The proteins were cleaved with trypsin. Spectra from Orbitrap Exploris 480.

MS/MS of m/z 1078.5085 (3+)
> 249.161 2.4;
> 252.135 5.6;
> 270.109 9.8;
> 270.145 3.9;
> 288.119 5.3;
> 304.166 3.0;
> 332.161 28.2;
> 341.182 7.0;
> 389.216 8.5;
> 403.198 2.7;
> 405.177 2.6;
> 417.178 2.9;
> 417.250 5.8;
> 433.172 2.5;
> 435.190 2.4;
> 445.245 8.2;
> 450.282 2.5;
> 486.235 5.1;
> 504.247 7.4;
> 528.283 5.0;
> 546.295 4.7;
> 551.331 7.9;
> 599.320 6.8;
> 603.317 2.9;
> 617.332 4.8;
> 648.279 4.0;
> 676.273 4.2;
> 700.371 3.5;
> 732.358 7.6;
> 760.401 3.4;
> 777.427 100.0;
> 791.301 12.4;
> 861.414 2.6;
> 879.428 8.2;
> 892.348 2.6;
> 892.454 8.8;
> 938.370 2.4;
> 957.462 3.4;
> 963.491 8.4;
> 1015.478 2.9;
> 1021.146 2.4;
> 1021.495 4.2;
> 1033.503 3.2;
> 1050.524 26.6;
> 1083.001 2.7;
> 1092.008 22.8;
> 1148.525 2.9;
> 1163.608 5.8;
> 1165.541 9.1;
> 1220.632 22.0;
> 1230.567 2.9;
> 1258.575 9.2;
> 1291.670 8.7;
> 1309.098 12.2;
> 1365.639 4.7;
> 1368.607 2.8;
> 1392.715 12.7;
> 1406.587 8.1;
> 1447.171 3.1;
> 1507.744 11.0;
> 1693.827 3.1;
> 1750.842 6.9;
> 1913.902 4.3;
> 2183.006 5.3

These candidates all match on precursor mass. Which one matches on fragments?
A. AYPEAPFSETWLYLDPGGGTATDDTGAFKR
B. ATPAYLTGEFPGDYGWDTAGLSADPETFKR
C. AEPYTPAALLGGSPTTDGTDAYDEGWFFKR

Answer: B

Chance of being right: 99%
Explained peaks: b3-H2O at 252.135 | internal-PGD at 270.109 | b3 at 270.145 | internal-TGE at 288.119 | internal-PAY at 332.161 | b4 at 341.182 | y6^2 at 389.216 | internal-FPGD at 417.178 | internal-PGDY at 433.172 | internal-TGEF at 435.190 | internal-PAYL at 445.245 | y3 at 450.282 | b5-H2O at 486.235 | b5 at 504.247 | internal-PAYLT at 546.295 | y4 at 551.331 | b6-H2O at 599.320 | internal-PETFK at 603.317 | b6 at 617.332 | internal-PGDYGW at 676.273 | b7-H2O at 700.371 | y6-NH3 at 760.401 | y6 at 777.427 | y7 at 892.454 | y17^2 at 957.462 | y8 at 963.491 | y28^3 at 1021.146 | b10-H2O at 1033.503 | y9 at 1050.524 | y20-H2O^2 at 1083.001 | y20^2 at 1092.008 | y10 at 1163.608 | y21^2 at 1165.541 | y11 at 1220.632 | y23^2 at 1258.575 | y12 at 1291.670 | y24^2 at 1309.098 | y25^2 at 1365.639 | y13 at 1392.715 | y26^2 at 1447.171 | y14 at 1507.744 | y15 at 1693.827 | y16 at 1750.842 | y17 at 1913.902 | y20 at 2183.006